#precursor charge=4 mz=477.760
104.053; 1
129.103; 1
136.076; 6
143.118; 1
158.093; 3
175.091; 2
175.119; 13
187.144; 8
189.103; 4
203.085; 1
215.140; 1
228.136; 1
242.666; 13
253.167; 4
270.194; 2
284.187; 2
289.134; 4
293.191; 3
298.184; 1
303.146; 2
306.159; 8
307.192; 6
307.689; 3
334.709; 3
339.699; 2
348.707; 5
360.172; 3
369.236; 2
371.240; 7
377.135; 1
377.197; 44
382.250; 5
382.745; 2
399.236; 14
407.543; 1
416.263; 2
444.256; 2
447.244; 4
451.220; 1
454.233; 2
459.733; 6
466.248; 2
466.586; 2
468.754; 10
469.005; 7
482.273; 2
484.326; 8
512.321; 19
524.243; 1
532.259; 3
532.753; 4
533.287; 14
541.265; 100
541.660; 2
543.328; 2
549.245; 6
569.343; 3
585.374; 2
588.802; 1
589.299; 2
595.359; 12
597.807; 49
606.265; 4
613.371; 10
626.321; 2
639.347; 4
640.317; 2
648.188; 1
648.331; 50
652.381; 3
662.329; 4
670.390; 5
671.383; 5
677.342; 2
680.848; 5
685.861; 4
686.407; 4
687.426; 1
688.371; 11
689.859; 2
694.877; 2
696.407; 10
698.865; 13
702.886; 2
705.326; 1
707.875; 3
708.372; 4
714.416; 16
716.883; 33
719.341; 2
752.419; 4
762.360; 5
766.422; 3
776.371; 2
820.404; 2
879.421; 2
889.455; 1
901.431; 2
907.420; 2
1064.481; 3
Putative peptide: LREITTIYRNDGVAMR
Assignment confidence: secure, 99%
Modified residues: none
Chemical formula: C81H138N26O25S
Calculated mass: 1907.0047 Da
Matched intensity: 76%
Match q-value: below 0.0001
Protein match: Methyl-coenzyme M reductase subunit gamma (mcrG, Q6LWZ6)
Protein's organism: Methanococcus maripaludis
Precursor neutral mass: 1907.011 Da
Stretches of unproven order: L1-R2, N10-D11
Ion assignments: {"104.05": "immonium M", "136.08": "immonium Y", "158.09": "y1-NH3", "175.09": "internal AM-CO", "175.12": "y1", "187.14": "internal IT-CO", "189.10": "y3++", "203.09": "internal AM", "215.14": "internal IT", "228.14": "internal GVA", "253.17": "b2-NH3", "270.19": "b2", "289.13": "y2-NH3", "298.18": "b5-H2O++", "306.16": "y2", "307.19": "b5++", "348.71": "b6-H2O++", "360.17": "y3-NH3", "371.24": "a3", "377.20": "y3", "399.24": "b3", "451.22": "y8-NH3++", "459.73": "y8++", "484.33": "a4", "512.32": "b4", "532.26": "y9-H2O++", "532.75": "y9-NH3++", "533.29": "y5", "541.27": "y9++", "549.25": "internal YRND", "585.37": "a5", "588.80": "y10-H2O++", "589.30": "y10-NH3++", "595.36": "b5-H2O", "597.81": "y10++", "613.37": "b5", "648.33": "y11++", "688.37": "b11++", "696.41": "b6-H2O", "707.88": "b12-H2O++", "708.37": "b12-NH3++", "714.42": "b6", "716.88": "b12++", "762.36": "y7", "766.42": "b13++", "889.46": "y15-NH3++", "901.43": "y8-NH3"}

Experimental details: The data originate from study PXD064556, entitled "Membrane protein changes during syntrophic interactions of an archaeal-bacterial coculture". Species in the dataset: Nitratidesulfovibrio vulgaris str. Hildenborough and Methanococcus maripaludis S2. Sample conditions: treatment: monoculture; material: whole cells; medium: CCMA medium, anaerobic, 37 °C; time: stationary phase. Protein digestion was performed with trypsin. Spectra were acquired by HCD fragmentation; the instrument was Orbitrap Exploris 480.